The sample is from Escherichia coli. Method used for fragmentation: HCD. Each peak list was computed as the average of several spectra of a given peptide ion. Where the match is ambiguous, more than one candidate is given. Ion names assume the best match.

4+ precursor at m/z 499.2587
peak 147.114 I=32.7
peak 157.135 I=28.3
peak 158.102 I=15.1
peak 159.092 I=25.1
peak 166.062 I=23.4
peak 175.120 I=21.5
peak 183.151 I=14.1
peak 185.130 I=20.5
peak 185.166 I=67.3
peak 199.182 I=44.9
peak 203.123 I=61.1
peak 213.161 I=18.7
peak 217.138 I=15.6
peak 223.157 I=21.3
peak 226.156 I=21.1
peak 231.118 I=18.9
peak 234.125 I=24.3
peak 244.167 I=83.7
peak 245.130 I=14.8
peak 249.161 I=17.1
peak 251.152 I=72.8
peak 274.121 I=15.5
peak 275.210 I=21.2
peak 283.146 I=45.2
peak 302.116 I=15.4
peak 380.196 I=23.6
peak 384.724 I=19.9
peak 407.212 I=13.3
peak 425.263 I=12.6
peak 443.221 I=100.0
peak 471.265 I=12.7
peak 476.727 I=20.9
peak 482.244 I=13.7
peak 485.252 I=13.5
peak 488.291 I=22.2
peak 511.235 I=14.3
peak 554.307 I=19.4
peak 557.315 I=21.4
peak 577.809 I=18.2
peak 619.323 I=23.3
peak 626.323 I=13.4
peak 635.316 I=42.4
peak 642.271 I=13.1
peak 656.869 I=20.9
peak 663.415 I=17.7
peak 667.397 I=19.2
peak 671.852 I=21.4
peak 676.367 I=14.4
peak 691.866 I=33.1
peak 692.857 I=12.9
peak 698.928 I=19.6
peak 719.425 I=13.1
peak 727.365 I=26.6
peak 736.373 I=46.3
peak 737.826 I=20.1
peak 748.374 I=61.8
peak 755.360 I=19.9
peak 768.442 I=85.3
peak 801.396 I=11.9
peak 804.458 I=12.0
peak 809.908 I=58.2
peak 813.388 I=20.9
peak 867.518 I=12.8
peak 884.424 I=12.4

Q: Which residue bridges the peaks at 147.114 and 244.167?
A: gap=97.053; residue=proline (P); residue mass=97.053

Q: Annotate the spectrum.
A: y1 (147.114); y2 (244.167); y6 (719.425); y9^2 (557.315); y11^2 (671.852); y12^2 (736.373); y13^2 (809.908); b2 (213.161); y2-H2O (226.156); y12-H2O^2 (727.365); y13-NH3^2 (801.396); b6-H2O (748.374); a2 (185.166)

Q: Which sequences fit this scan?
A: VLYFENDHEKTFRAPK
P(correct): 99%

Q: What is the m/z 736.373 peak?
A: m/z 736.373 is identified as y12^2, representing the last 12 residues (ENDHEKTFRAPK), charge 2+.

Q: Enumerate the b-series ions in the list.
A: b2.